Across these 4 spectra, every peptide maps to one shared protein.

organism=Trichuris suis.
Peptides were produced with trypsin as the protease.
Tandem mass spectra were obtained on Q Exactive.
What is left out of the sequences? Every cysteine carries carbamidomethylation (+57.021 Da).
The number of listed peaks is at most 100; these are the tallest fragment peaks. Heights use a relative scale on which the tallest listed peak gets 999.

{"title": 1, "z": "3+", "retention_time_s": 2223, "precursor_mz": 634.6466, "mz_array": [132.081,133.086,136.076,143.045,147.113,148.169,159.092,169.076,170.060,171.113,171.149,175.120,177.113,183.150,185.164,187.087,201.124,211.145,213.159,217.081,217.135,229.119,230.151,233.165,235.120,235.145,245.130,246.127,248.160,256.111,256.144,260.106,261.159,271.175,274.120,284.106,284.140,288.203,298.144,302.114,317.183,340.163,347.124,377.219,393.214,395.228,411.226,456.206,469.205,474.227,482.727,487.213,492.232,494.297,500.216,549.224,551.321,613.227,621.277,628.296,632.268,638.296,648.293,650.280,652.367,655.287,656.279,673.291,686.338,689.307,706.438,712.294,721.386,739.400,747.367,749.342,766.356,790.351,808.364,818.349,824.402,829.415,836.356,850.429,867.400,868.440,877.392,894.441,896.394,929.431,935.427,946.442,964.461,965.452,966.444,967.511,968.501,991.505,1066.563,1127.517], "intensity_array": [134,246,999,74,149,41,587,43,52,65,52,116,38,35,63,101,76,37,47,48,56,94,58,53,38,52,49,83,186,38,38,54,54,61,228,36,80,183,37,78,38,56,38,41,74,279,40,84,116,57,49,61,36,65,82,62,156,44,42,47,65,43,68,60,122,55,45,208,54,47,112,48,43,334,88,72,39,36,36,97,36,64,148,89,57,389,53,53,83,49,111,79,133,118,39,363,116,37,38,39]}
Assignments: 136.076 immonium Y, 159.092 immonium W, 868.440 y8, 967.511 y9, 739.400 y7, 395.228 y3, 274.120 b2, 673.291 b7, 248.160 y2, 551.321 y5, 147.113 y1, 836.356 b8, 652.367 y6, 935.427 b9, 818.349 b8-18, 229.119 VE internal, 850.429 y8-18, 246.127 a2, 201.124 VE-28 internal, 494.297 y4, 230.151 y2-18, 655.287 b7-18, 217.081 ES internal, 721.386 y7-18, 377.219 y3-18, 256.111 b2-18, 808.364 a8
Interpretation: WSAAGAEYVVESTGVFTK 99%

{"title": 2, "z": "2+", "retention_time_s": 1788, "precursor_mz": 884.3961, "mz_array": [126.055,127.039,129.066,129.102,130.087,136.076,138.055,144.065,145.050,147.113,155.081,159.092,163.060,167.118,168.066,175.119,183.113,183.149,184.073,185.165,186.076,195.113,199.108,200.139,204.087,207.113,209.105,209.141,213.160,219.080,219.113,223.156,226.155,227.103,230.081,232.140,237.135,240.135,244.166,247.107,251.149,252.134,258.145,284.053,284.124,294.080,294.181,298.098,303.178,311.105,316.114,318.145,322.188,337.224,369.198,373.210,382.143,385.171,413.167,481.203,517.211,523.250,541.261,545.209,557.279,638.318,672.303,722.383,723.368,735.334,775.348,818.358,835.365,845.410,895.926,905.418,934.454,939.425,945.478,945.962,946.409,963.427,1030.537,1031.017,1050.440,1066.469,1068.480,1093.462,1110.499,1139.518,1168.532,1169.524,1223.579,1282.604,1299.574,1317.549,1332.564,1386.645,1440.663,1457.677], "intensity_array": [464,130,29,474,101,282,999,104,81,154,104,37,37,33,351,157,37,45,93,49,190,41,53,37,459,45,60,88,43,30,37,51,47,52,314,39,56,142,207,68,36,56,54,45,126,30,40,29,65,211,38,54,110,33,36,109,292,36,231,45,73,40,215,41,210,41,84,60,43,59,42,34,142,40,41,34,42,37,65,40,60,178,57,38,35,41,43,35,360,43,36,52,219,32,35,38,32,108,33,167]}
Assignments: 1110.499 y9, 382.143 b3, 136.076 immonium Y, 1223.579 y10, 311.105 b2, 557.279 y5, 963.427 y8, 1457.677 y12, 175.119 y1, 835.365 y7, 1386.645 y11, 672.303 y6, 517.211 a4, 247.107 b2-64, 946.409 y8-17, 318.145 b3-64, 545.209 b4, 232.140 y2, 369.198 y3, 1093.462 y9-17, 1440.663 y12-17
Interpretation: YM(ox)AYLFQYDSTHGR 99%

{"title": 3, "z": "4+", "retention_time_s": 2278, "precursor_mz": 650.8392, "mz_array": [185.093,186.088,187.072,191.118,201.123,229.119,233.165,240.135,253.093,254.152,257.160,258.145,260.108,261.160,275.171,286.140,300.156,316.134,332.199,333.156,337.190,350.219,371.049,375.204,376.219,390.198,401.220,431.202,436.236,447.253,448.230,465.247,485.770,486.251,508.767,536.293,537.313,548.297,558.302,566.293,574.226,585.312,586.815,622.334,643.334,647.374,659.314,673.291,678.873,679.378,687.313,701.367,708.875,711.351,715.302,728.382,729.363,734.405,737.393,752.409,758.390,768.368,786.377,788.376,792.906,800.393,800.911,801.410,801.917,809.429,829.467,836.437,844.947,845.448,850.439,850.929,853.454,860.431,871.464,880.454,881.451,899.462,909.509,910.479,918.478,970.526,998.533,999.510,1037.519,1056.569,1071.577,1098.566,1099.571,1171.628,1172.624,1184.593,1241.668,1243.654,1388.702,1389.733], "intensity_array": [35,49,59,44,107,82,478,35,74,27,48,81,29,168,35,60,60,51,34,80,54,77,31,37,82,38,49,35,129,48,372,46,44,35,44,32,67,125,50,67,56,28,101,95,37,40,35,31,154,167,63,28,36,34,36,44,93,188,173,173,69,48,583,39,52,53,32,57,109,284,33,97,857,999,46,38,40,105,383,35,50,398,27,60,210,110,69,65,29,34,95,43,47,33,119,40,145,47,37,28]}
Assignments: 786.377 b7, 899.462 b8, 871.464 y8, 734.405 y7, 737.393 y14^2+, 436.236 y8^2+, 548.297 y5, 1172.624 y11, 970.526 y9, 801.917 y15^2+, 586.815 y11^2+, 1071.577 y10, 729.363 b6, 376.219 y3, 258.145 y2-17, 350.219 b3, 998.533 b9, 566.293 b5, 286.140 VEG internal, 300.156 EGL internal, 792.906 y15-18^2+, 881.451 b8-18, 447.253 y4, 768.368 b7-18, 257.160 y2-18, 465.247 b4, 485.770 y9^2+, 728.382 y14-18^2+, 647.374 y6, 1184.593 b11, 853.454 y8-18, 643.334 y12-18^2+, 708.875 y13^2+, 275.171 y2, 711.351 b6-18, 536.293 y10^2+
Interpretation: VIHDTYGIVEGLMTTVHSVTATQK 99%

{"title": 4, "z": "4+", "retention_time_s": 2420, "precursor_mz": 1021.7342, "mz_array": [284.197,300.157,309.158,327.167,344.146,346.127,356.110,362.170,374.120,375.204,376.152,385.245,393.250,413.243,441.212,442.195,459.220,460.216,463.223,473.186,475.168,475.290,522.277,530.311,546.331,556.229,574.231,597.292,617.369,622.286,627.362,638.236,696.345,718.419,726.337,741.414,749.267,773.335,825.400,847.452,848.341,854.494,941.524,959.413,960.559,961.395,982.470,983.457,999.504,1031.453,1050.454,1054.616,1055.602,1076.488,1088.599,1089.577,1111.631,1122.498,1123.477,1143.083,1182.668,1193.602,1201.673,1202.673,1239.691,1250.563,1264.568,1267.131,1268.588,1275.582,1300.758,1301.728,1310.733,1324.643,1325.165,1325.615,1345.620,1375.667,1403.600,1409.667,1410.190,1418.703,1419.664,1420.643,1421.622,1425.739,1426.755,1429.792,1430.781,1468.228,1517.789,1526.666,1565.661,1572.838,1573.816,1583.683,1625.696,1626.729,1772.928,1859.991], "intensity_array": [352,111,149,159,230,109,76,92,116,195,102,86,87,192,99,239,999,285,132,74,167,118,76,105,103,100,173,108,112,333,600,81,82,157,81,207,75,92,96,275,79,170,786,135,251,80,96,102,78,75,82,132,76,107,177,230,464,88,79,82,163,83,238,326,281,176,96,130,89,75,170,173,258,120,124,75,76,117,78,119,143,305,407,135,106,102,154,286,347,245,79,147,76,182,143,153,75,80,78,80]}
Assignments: 941.524 y8, 627.362 y5, 1111.631 y10, 284.197 b3, 1418.703 y27^2+, 1239.691 y12, 1310.733 y13, 1468.228 y28^2+, 344.146 DEV internal, 741.414 y6, 413.243 b4, 1572.838 y15, 854.494 y7, 475.168 TEDE internal, 1182.668 y11, 1410.190 y27-17^2+, 463.223 SIFD internal, 1054.616 y9, 1267.131 y24^2+, 1324.643 y25^2+, 1409.667 y27-18^2+, 374.120 EDE internal, 346.127 TED internal, 530.311 y4, 1425.739 y14, 393.250 y3, 385.245 a4, 1193.602 y23^2+, 1050.454 b9, 1143.083 y22^2+, 1859.991 y18, 1772.928 y17, 356.110 EDE-18 internal
Interpretation: GIIEYTEDEVVSTDFTSNSHSSIFDAGAGISLNPHFVK 90%

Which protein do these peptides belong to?
Glyceraldehyde-3-phosphate dehydrogenase (M513_04068, A0A085MD54).

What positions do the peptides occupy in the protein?
YMAYLFQYDSTHGR (42-55), WSAAGAEYVVESTGVFTK (93-110), VIHDTYGIVEGLMTTVHSVTATQK (170-193), GIIEYTEDEVVSTDFTSNSHSSIFDAGAGISLNPHFVK (280-317).

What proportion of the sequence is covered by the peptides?
27%, that is 94 of 344 residues.